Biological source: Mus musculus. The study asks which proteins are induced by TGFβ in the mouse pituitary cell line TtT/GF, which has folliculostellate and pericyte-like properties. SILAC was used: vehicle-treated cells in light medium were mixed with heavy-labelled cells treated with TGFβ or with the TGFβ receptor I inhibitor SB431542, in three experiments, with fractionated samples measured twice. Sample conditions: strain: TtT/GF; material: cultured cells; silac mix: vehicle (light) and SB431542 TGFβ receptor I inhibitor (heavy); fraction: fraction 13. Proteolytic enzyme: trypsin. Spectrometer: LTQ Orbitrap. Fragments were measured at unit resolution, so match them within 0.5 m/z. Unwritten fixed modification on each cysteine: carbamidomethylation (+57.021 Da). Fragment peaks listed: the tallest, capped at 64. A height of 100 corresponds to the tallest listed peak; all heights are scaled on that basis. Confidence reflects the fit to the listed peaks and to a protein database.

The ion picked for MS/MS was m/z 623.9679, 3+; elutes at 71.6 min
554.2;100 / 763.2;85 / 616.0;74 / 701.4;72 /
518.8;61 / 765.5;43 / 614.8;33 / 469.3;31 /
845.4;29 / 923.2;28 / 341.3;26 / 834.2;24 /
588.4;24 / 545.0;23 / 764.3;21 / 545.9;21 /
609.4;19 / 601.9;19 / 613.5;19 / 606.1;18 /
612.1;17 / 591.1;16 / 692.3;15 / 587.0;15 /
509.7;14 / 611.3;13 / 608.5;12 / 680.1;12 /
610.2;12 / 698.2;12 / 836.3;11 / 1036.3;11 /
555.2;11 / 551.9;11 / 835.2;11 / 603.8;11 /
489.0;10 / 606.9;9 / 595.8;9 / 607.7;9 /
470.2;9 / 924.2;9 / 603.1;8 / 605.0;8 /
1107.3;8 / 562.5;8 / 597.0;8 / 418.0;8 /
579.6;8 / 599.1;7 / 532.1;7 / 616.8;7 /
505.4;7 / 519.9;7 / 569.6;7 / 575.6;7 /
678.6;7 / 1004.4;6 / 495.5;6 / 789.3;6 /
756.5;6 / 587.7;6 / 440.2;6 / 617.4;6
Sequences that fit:
1. HQEAMTPAGLAFFQCR[Label:13C(6)] | near certain
Modified residues: a heavy SILAC label on R16 | Elemental formula: C75[13C]6H122N24O23S2 | Theoretical neutral mass: 1868.8757 Da | Precursor mass error: +3.3 ppm | Share of listed intensity explained: 60% | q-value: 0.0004 | Species: Mus musculus | Observed mass: 1868.882 Da | Stretches of unproven order: H1-T6, P7-A8
Peaks accounted for: y3+ (469.3) | y4+ (616.0) | y5+ (763.2) | y6+ (834.2) | y8+ (1004.4) | y10++ (587.0) | b6+ (698.2) | b9+ (923.2) | b10+ (1036.3) | b10++ (518.8) | b11+ (1107.3) | b11++ (554.2) | b13++ (701.4) | b14++ (765.5) | b15++ (845.4) | y4-NH3+ (599.1) | b6-H2O+ (680.1) | b10-H2O++ (509.7) | b13-H2O++ (692.3) | b15-H2O++ (836.3) | y3+ M+1 (470.2) | y5+ M+1 (764.3) | y6+ M+1 (835.2) | b9+ M+1 (924.2)